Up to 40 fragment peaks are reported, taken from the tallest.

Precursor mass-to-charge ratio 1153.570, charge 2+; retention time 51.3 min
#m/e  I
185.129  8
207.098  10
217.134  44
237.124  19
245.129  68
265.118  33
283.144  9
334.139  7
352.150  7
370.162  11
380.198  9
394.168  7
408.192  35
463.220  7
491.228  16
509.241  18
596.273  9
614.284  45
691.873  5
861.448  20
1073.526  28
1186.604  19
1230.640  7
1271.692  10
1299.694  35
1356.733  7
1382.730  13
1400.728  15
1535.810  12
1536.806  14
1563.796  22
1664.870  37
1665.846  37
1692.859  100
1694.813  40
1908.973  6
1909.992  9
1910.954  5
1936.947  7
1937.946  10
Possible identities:
- AIYDIERPDLITYEPFYTS: near certain
PTMs: none; Molecular formula: C108H156N22O34; Theoretical neutral mass: 2305.1154 Da; Share of listed intensity explained: 78%; Cleavages seen: 11 of 18; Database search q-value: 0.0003; Protein match: Actin-binding LIM protein 1 (ABLIM1, O14639); Species: Homo sapiens; Specificity: one end was not made by the enzyme; Order not fixed by the main ion series: A1-I2, Y3-D4, I5-R7, P8-D9, P15-F16, T18-S19
Assignments: 1692.859 b14, 245.129 internal PF, 614.284 y5, 217.134 internal PF-CO, 1299.694 b11, 408.192 internal PFY, 265.118 internal TY, 1073.526 b9, 1563.796 b13, 861.448 b7, 237.124 internal TY-CO, 1186.604 b10, 509.241 internal PFYT, 1400.728 b12, 1536.806 a13 iso1, 1382.730 b12-H2O, 1535.810 a13, 370.162 y3, 207.098 y2, 1937.946 b16 iso1, 1271.692 a11, 1909.992 a16 iso1, 596.273 y5-H2O, 185.129 b2, 1936.947 b16, 463.220 b4, 352.150 y3-H2O, 1908.973 a16, 691.873 b12-H2O²⁺

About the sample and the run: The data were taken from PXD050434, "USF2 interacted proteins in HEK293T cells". Species: Homo sapiens. The sample: strain: HEK293T; material: cells; genotype: overexpression of GFP-USF2; treatment: GFP-Trap pull-down (bait GFP-USF2); extract: GFP-Trap eluate. Digestion: trypsin. Mass spectrometer Orbitrap Exploris 240, fragmentation HCD.